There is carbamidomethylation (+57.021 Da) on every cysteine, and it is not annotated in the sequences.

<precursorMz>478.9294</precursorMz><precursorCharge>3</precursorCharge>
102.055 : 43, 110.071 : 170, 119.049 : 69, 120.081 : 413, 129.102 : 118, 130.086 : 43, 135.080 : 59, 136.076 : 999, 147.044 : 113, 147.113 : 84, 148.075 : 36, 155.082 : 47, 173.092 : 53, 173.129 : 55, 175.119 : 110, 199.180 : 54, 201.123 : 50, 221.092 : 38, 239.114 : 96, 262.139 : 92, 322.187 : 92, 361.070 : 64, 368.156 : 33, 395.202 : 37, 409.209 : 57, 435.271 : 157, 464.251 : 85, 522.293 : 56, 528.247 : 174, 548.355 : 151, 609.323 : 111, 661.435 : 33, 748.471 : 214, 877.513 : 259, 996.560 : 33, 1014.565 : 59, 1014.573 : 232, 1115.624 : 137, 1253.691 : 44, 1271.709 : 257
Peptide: YGVTHESILLFR - 99%
Molecular formula: C67H103N17O18 | Calculated mass: 1433.7667 Da | Bond coverage: 11 of 11 | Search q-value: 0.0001 | Protein: Protein disulfide-isomerase (pdia8, Q6DEI4)
Matched peaks: 102.055 = imm E | 110.071 = imm H | 120.081 = imm F | 136.076 = imm Y | 173.129 = internal VT-CO | 175.119 = y1 | 201.123 = internal VT | 221.092 = b2 | 239.114 = internal TH | 322.187 = y2 | 368.156 = internal THE | 395.202 = internal GVTH | 435.271 = y3 | 548.355 = y4 | 661.435 = y5 | 748.471 = y6 | 877.513 = y7 | 996.560 = y8-H2O | 1014.573 = y8 | 1115.624 = y9 | 1253.691 = y11-H2O | 1271.709 = y11

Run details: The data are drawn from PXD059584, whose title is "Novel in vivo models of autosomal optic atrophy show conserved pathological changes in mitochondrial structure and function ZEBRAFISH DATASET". Material from Danio rerio was analysed. Conditions of this sample: material: larval heads. Protease: trypsin. Acquisition instrument: Q Exactive. Processing: isotope clusters collapsed and converted to charge 1; other peaks left as measured.